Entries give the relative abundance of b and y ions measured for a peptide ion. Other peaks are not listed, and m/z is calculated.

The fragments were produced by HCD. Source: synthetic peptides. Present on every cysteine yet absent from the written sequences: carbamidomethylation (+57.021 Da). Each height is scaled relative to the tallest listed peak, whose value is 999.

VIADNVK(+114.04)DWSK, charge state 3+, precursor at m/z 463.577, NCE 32
147.11 260 y1
213.16 280 b2
234.14 300 y2
284.20 40 b3
420.22 430 y3
438.73 90 y6^2
495.75 110 y7^2
513.27 90 b5
535.25 629 y4
553.27 70 y8^2
588.79 160 y9^2
777.39 999 y5
876.46 310 y6
990.50 210 y7
1105.53 130 y8
1176.56 110 y9

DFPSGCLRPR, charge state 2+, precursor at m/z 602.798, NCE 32
175.12 80 y1
263.10 30 b2
272.17 70 y2
471.75 500 y8^2
545.28 999 y9^2
758.41 10 y6
845.44 40 y7
933.42 20 b8
942.49 70 y8

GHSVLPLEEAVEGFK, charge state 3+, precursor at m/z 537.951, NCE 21
147.11 70 y1
195.09 20 b2
247.64 10 b5^2
290.16 20 y5^2
294.18 30 y2
296.17 999 b6^2
325.68 30 y6^2
351.20 210 y3
352.71 220 b7^2
381.19 90 b4
390.20 50 y7^2
417.23 390 b8^2
454.72 90 y8^2
480.25 280 y4
481.75 310 b9^2
494.27 689 b5
517.27 230 b10^2
559.79 220 y10^2
566.80 60 b11^2
579.31 400 y5
591.32 110 b6
631.32 40 b12^2
650.35 460 y6
659.84 30 b13^2
704.41 410 b7
733.37 20 b14^2
779.39 599 y7
833.45 200 b8
908.44 460 y8
962.49 50 b9
1021.52 50 y9
1033.53 50 b10
1118.57 10 y10

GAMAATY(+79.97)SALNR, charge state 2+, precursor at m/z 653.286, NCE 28
175.12 190 y1
260.11 410 b3
289.16 70 y2
331.14 270 b4
452.70 180 y7^2
473.28 70 y4
488.22 100 y8^2
560.32 160 y5
624.78 60 y11^2
803.34 340 y6
904.39 759 y7
975.43 999 y8
1046.47 470 y9

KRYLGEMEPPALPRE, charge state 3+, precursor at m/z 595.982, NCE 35
148.06 200 y1
285.20 30 b2
304.16 40 y2
341.70 480 y6^2
374.21 70 b6^2
390.22 879 y7^2
401.21 170 y3
439.73 60 b7^2
504.25 90 b8^2
514.30 100 y4
552.78 90 b9^2
561.35 40 b4
585.34 220 y5
618.37 60 b5
682.39 999 y6
747.41 310 b6
779.44 749 y7
829.42 20 y14^2
878.46 170 b7
908.48 30 y8
1007.50 430 b8
1039.52 20 y9

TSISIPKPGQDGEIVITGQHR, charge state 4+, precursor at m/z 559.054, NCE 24
175.12 10 y1
189.09 280 b2
299.66 60 y5^2
302.17 40 b3
312.18 10 y2
356.20 80 y6^2
389.20 70 b4
405.73 40 y7^2
462.27 30 y8^2
497.26 150 y4
502.29 30 b5
502.93 40 y14^3
545.63 20 y15^3
555.31 60 y10^2
562.80 10 b11^2
577.98 789 y16^3
598.31 240 y5
612.82 10 y11^2
615.67 220 y17^3
644.68 999 y18^3
655.83 40 b13^2
682.38 629 y19^3
705.36 20 y13^2
711.39 320 y6
712.38 120 b14^2
753.89 320 y14^2
761.91 20 b15^2
810.46 90 y7
817.93 20 y15^2
866.46 200 y16^2
966.52 20 y18^2

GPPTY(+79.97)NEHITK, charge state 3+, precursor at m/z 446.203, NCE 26
147.11 20 y1
155.08 110 b2
248.16 50 y2
361.24 20 y3
492.71 10 y7^2
498.30 10 y4
543.24 60 y8^2
591.76 999 y9^2
984.42 20 y7
1085.47 20 y8

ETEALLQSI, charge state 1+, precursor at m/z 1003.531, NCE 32
132.10 122 y1
219.13 49 y2
231.10 231 b2
347.19 183 y3
360.14 426 b3
431.18 999 b4
460.28 49 y4
544.26 804 b5
573.36 12 y5
657.35 256 b6
785.40 49 b7
872.44 24 b8

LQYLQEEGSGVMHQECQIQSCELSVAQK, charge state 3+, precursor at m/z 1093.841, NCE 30
147.11 60 y1
242.15 999 b2
275.17 80 y2
346.21 380 y3
405.21 639 b3
445.28 140 y4
518.30 80 b4
532.31 230 y5
645.39 90 y6
774.44 60 y7
934.47 100 y8
972.95 120 y16^2
1021.50 250 y9
1038.47 70 y17^2
1116.51 70 y19^2
1149.56 180 y10
1160.03 50 y20^2
1188.54 140 y21^2
1253.06 100 y22^2
1253.54 120 b21^2
1262.64 80 y11
1317.58 150 y23^2
1318.06 120 b22^2
1381.61 60 y24^2
1519.69 90 y26^2

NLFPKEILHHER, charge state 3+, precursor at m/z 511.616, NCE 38
175.12 490 y1
221.11 140 y3^2
228.13 589 b2
289.64 280 y4^2
304.16 240 y2
346.19 60 y5^2
375.20 220 b3
402.73 60 y6^2
441.22 879 y3
467.25 180 y7^2
472.26 20 b4
531.30 549 y8^2
578.28 989 y4
579.82 999 y9^2
615.34 60 b10^2
653.36 160 y10^2
691.36 729 y5
729.39 40 b6
804.45 539 y6
842.48 20 b7
933.49 879 y7
1061.59 300 y8
1158.64 70 y9

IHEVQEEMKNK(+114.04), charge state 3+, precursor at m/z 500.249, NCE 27
251.15 999 b2
261.16 340 y1
304.16 400 b5^2
317.67 80 y4^2
368.68 240 b6^2
375.20 180 y2
380.19 639 b3
433.21 190 b7^2
479.26 789 b4
503.29 300 y3
560.28 90 y8^2
562.77 80 b9^2
607.32 939 b5
619.80 260 b10^2
624.80 110 y9^2
634.33 819 y4
736.36 779 b6
763.38 370 y5
865.41 430 b7
892.42 380 y6
1124.54 90 b9